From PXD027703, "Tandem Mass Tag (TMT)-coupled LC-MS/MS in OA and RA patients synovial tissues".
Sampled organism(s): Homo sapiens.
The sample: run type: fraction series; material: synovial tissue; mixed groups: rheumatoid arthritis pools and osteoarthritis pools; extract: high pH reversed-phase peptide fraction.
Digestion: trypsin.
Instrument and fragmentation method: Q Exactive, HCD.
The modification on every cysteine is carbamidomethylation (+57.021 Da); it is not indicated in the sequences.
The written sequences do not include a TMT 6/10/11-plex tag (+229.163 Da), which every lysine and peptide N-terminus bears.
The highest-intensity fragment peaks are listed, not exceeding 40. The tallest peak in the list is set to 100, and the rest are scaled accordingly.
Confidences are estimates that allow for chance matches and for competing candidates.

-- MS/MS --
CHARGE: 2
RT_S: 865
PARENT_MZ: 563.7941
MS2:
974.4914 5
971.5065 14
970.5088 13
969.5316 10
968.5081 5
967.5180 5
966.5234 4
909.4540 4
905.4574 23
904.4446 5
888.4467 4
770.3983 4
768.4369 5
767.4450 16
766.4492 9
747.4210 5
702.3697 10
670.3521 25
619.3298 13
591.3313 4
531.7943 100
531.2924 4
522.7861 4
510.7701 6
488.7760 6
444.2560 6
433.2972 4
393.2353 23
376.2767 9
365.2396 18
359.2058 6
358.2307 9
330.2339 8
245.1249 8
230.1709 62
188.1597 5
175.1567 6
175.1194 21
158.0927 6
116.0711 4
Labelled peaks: 175.1194 y1 | 393.2353 b1 | 619.3298 b3 | 158.0927 y1-NH3 | 245.1249 y2-NH3 | 444.2560 y4-CH4SO | 670.3521 y6-CH4SO | 702.3697 b4-CH4SO | 365.2396 a1 | 591.3313 a3 | 531.7943 precursor-CH4SO++ | 230.1709 tag ion
Peptide candidates:
* YPEM[Oxidation]VSR [0.95]
Modifications: oxidation on M4 | Mass error: +4.0 ppm | Share of listed intensity explained: 59% | Bond coverage: 3 of 6 | From protein: Mast cell carboxypeptidase A (CPA3, P15088) | Position in protein: 136-142 | Measured neutral mass: 1125.574 Da | Stretches of unproven order: P2-E3, M4-S6